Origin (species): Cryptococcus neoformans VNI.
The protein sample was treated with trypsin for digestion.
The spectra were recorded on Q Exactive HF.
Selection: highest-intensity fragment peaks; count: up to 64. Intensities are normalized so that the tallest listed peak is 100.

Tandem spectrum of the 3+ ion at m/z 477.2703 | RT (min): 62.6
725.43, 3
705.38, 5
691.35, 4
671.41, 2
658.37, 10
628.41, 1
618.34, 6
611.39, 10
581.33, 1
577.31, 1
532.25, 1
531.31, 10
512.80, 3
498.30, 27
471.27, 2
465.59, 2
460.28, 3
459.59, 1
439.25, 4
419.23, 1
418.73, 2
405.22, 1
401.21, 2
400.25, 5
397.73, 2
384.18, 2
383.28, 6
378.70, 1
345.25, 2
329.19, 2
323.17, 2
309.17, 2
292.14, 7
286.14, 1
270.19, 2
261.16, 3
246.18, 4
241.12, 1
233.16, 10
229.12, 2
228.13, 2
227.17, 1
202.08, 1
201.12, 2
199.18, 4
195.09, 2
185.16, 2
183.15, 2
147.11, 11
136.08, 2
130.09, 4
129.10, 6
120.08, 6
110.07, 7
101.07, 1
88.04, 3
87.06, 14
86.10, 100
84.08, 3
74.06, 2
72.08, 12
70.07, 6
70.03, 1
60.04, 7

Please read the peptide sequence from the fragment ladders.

The precursor at m/z 477.2703, charge 3+, has a neutral mass of 1428.789 Da.

y-ion series, C-terminus onward, starting at 19.018 (water plus a proton):
y1 147.11: +128.09 = K
y2 246.18: +99.07 = V
y3 345.25: +99.07 = V
y4 460.28: +115.03 = D
y5 531.31: +71.03 = A
y6 618.34: +87.03 = S
y7 705.38: +87.04 = S
Spacing between the final y ion and MH+: 724.42 = an open gap

b fragments, read from the N-terminus, starting with one proton (1.007):
b2 270.19: +269.18 = a gap that may be L/I + R (this step gives no order)
b3 383.28: +113.09 = L/I
b4 498.30: +115.02 = D
b5 611.39: +113.09 = L/I
b6 725.43: +114.04 = N

The steps fix (269.18 Da)LDLNSSADVVK, where a mass stands for residues that they leave open. Read L as L or I.

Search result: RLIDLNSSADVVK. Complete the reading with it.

RL weighs 269.185, for the gap of 269.18.
Calculated mass 1428.794 Da; observed 1428.789 Da.

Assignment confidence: almost certain, 99%
Interpreted peaks: 60.04 = Imm-S, 72.08 = Imm-V, 74.06 = y1++, 84.08 = Imm-K-NH3, 86.10 = Imm-L/I, 87.06 = Imm-N, 88.04 = Imm-D, 129.10 = y1-H2O, 130.09 = y1-NH3, 147.11 = y1, 199.18 = internal LI-CO, 201.12 = internal ID-CO, 202.08 = internal NS, 227.17 = internal LI, 228.13 = internal LN, 229.12 = internal ID, 246.18 = y2, 270.19 = b2, 286.14 = internal ADV, 345.25 = y3, 383.28 = b3, 397.73 = b7-H2O++, 401.21 = y8-H2O++, 460.28 = y4, 471.27 = prec-H2O+++, 498.30 = b4, 531.31 = y5, 611.39 = b5, 618.34 = y6, 705.38 = y7, 725.43 = b6